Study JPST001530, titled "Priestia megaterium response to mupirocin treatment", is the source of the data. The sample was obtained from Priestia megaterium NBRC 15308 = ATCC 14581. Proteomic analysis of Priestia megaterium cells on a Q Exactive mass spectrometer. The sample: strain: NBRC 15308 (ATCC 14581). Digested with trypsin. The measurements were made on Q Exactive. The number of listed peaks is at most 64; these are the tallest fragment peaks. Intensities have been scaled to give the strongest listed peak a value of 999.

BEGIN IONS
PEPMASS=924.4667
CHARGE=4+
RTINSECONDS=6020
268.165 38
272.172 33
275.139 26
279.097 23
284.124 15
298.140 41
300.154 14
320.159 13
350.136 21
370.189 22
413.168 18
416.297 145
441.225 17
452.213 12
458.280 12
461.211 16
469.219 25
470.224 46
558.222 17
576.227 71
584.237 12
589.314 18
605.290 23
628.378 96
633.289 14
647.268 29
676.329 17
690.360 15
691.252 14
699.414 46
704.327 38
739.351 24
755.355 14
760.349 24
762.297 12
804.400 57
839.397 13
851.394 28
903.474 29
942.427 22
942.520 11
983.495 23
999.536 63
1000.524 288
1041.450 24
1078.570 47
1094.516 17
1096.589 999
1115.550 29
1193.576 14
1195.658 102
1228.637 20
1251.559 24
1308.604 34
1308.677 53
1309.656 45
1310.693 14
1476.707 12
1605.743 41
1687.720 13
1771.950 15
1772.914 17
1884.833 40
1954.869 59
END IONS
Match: YGVPAVSDYAFKDVDPAEYDAILVPGGWAPDKLR, probability 60%
Identified fragments: VPA internal at 268.165 | DY internal at 279.097 | DPA internal at 284.124 | PAE internal at 298.140 | DAI internal at 300.154 | b3 at 320.159 | DYA internal at 350.136 | DPAE internal at 413.168 | y3 at 416.297 | PGGWA internal at 469.219 | PAVSD internal at 470.224 | PAEYD internal at 576.227 | y5 at 628.378 | PAVSDY internal at 633.289 | PAEYDA internal at 647.268 | y6 at 699.414 | y8 at 942.520 | y9 at 999.536 | y10-H2O at 1078.570 | y10 at 1096.589 | y11 at 1195.658